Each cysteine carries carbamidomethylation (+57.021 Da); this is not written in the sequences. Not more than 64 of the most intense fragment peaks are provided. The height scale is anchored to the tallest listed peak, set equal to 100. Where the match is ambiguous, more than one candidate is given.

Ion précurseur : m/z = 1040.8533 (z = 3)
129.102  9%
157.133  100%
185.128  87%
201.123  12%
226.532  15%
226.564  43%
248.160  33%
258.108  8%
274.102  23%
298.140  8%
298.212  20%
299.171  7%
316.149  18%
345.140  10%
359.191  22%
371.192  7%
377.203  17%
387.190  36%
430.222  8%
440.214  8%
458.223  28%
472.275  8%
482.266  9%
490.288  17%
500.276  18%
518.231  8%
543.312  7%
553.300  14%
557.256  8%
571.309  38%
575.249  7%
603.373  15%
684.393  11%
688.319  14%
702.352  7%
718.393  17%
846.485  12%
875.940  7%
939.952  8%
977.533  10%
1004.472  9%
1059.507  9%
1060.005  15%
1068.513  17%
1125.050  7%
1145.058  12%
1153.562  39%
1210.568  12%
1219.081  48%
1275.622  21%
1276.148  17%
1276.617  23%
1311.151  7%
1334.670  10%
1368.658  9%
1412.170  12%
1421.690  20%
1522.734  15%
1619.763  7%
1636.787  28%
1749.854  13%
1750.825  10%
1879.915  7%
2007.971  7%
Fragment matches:
248.160  y2
377.203  y3
490.288  y4
603.373  y5
718.393  y6
846.485  y7
977.533  y8
1334.670  y11
1421.690  y12
1522.734  y13
1636.787  y14
1749.854  y15
939.952  y16 2+
2007.971  y17
1004.472  y17 2+
1068.513  y18 2+
1125.050  y19 2+
1153.562  y20 2+
1219.081  y21 2+
1275.622  y22 2+
1311.151  y23 2+
1368.658  y24 2+
1412.170  y25 2+
185.128  b2
298.212  b3
500.276  b5
571.309  b6
684.393  b7
129.102  y1-H2O
359.191  y3-H2O
472.275  y4-H2O
702.352  y12-H2O 2+
1619.763  y14-NH3
1059.507  y18-H2O 2+
1060.005  y18-NH3 2+
1145.058  y20-NH3 2+
1210.568  y21-NH3 2+
482.266  b5-H2O
553.300  b6-H2O
157.133  a2
543.312  a6
201.123  int LS
258.108  int QE
274.102  int SDA
298.140  int LSD-H2O
299.171  int GIQ
316.149  int LSD
371.192  int IQE
458.223  int ELNT
Ranking:
* AILSDAIMGIQEELNTSNNEMKDLLETK (99%)
Modifications: none
Mass error: +0.5 ppm
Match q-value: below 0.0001
From protein: S-layer protein (Ferpe_1923, H9UEM9)
Species: Fervidobacterium pennivorans
Precursor neutral mass: 3119.538 Da
Peptide ends: one end was not made by the enzyme

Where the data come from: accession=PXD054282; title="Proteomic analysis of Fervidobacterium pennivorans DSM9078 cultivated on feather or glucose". Source species: Fervidobacterium pennivorans DSM 9078. Recorded for this sample: strain: DSM 9078; genome: CP003260. The protease here was trypsin. These spectra were measured on Orbitrap Exploris 480.